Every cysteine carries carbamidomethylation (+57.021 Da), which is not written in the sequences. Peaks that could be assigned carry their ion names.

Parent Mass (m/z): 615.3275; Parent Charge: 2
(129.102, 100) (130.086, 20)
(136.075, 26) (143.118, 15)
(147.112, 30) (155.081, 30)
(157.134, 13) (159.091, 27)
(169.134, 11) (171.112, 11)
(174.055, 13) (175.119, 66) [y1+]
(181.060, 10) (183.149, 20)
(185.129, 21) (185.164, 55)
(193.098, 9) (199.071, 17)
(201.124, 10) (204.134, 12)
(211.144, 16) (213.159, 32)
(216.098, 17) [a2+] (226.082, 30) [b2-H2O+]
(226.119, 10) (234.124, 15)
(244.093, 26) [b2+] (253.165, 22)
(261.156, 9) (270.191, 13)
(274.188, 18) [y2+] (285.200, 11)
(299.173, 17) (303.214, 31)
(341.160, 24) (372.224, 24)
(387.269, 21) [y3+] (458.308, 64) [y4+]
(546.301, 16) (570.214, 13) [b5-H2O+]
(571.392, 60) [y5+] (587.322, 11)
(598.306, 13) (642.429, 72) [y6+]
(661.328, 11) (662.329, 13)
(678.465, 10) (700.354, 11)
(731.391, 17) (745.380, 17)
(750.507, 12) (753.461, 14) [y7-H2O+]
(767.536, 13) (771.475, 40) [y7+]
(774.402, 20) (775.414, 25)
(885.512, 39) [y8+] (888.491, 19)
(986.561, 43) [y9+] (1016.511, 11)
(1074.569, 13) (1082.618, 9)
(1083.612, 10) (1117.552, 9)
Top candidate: ENTNEALALVR [very strong]
Modifications: none; Molecular formula: C51H88N16O19; Calculated mass: 1228.6412 Da; Error: -0.6 ppm; Explained intensity: 36%; Backbone bonds with an ion: 9 of 10; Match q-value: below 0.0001; Protein's organism: Cupriavidus metallidurans; Order not fixed by the main ion series: E1-N2

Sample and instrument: Taxonomy: Cupriavidus metallidurans CH34. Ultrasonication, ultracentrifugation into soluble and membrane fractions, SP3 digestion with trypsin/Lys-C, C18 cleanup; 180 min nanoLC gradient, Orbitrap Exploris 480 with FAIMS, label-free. enzyme=trypsin. Precursors were fragmented using HCD; instrument: Orbitrap Exploris 480.